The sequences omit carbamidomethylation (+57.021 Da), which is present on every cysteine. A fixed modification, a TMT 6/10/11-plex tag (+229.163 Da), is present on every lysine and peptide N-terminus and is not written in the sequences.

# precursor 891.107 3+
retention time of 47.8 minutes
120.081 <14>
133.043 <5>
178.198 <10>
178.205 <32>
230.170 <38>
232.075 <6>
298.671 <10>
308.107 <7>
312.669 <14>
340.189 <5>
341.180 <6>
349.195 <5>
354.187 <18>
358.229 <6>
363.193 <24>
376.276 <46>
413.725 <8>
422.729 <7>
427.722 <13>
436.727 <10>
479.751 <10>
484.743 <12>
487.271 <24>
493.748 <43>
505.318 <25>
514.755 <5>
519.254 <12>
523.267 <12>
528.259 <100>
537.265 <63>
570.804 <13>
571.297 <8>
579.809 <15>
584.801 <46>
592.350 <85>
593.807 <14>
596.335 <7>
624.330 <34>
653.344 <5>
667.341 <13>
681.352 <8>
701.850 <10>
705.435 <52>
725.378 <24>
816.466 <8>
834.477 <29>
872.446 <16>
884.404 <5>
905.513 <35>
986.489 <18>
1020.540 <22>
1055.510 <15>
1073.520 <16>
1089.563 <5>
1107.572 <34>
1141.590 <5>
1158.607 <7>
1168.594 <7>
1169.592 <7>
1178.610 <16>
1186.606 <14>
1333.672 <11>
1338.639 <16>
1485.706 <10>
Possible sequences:
1. QEHTFNSLFCASDAEISEK, secure, 99%
Modifications: only the fixed ones | Molecular formula: C110[13C]8H181N27[15N]2O39S | Theoretical neutral mass: 2670.3001 Da | Bond coverage: 18 of 18 | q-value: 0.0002 | Precursor neutral mass: 2670.299 Da
Assignments: 376.276 y1, 505.318 y2, 592.350 y3, 705.435 y4, 834.477 y5, 905.513 y6, 1020.540 y7, 1107.572 y8, 1178.610 y9, 1338.639 y10, 1485.706 y11, 358.229 b1, 487.271 b2, 624.330 b3, 312.669 b3^2+, 725.378 b4, 363.193 b4^2+, 872.446 b5, 436.727 b5^2+, 986.489 b6, 493.748 b6^2+, 1073.520 b7, 537.265 b7^2+, 1186.606 b8, 593.807 b8^2+, 1333.672 b9, 667.341 b9^2+, 816.466 y5-H2O, 1089.563 y8-H2O, 354.187 b4-H2O^2+, 427.722 b5-H2O^2+, 484.743 b6-H2O^2+, 1055.510 b7-H2O, 528.259 b7-H2O^2+, 1168.594 b8-H2O, 584.801 b8-H2O^2+, 596.335 a3, 1158.607 a8, 232.075 CA internal, 308.107 FC internal, 120.081 imm. F, 133.043 imm. C(cam), 230.170 whole tag, 1169.592 b8-H2O M+1

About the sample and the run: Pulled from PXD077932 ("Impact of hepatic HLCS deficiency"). The sample derives from Mus musculus. Sample details: run type: fraction series; material: liver; genotype: Hlcs floxed; time: 24 h fasted; tmt mix: eGFP-injected control and iCre-injected Hlcs liver knockout; fraction: 1. Protease used: trypsin. Fragmentation by HCD; spectra measured on Orbitrap Fusion Lumos.